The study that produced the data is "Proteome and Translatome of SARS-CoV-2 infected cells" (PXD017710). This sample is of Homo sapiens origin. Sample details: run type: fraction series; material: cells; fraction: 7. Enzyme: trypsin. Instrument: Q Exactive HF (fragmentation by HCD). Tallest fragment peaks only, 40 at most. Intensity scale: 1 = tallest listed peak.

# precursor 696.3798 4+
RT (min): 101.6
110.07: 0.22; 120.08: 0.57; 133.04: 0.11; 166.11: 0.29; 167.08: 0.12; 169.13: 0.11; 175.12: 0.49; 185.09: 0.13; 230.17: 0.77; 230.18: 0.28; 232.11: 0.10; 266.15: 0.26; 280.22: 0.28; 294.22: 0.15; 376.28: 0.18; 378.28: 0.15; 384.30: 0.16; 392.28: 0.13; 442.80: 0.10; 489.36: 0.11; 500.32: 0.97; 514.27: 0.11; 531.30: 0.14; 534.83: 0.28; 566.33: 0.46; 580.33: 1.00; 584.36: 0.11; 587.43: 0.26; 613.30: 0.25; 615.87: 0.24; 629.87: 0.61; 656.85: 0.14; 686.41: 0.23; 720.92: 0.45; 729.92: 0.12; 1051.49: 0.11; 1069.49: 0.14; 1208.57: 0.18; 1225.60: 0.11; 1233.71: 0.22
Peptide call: [+229.1629]-K[+229.1629]PVTDC[+57.0215]VISVPSFFTDAERR
P(correct): 99%
Mods: a TMT 6/10/11-plex tag on the N-terminus, a TMT 6/10/11-plex tag on K1 and carbamidomethylation on C6 | Chemical formula: C118[13C]8H202N30[15N]2O36S | Calculated monoisotopic mass: 2781.4889 Da | Precursor error: +0.4 ppm | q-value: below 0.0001 | Source protein: Heat shock protein 105 kDa (HSPH1, Q92598) | Protein positions: 135-154 | Measured neutral mass: 2781.490 Da
Peak annotations:
120.08  immonium F
133.04  immonium C(cam)
166.11  y2^2
167.08  int PS-H2O
175.12  y1
185.09  int PS
230.17  tag ion
266.15  y4^2
294.22  b1^2
392.28  b3^2
442.80  b4^2
500.32  b5^2
514.27  y4-NH3
531.30  y4
580.33  b6^2
587.43  b1
613.30  y10^2
629.87  b7^2
686.41  b8^2
720.92  b9-H2O^2
729.92  b9^2
1208.57  y10-NH3
1225.60  y10